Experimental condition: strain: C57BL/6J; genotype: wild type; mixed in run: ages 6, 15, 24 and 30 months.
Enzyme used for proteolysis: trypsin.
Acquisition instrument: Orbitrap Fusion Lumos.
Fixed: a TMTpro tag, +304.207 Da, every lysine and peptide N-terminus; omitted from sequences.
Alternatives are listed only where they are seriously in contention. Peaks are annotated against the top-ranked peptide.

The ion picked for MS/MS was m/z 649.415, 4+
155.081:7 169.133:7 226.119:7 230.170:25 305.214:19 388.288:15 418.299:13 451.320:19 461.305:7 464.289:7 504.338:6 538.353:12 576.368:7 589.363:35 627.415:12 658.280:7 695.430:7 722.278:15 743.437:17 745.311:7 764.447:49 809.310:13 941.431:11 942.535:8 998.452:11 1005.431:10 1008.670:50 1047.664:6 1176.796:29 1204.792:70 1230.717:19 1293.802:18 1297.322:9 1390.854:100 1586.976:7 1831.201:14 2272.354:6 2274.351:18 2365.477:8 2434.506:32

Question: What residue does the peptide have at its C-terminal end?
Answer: It is lysine (K).

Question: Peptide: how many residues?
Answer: 13 residues long.

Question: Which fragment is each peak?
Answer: 1390.854 [y7] | 1204.792 [b6] | 1008.670 [b4] | 764.447 [y4] | 1176.796 [a6] | 451.320 [y1] | 305.214 [intact tag] | 1293.802 [y6] | 1831.201 [b9] | 418.299 [b1] | 538.353 [y2] | 627.415 [int PPK] | 1586.976 [y9] | 464.289 [y7+++] | 576.368 [b3]

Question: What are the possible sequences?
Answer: LSAKPVPPKPESK
Posterior probability: 0.99

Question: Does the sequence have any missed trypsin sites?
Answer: Zero missed sites.

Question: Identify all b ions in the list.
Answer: b1, b3, b4, b6 and b9.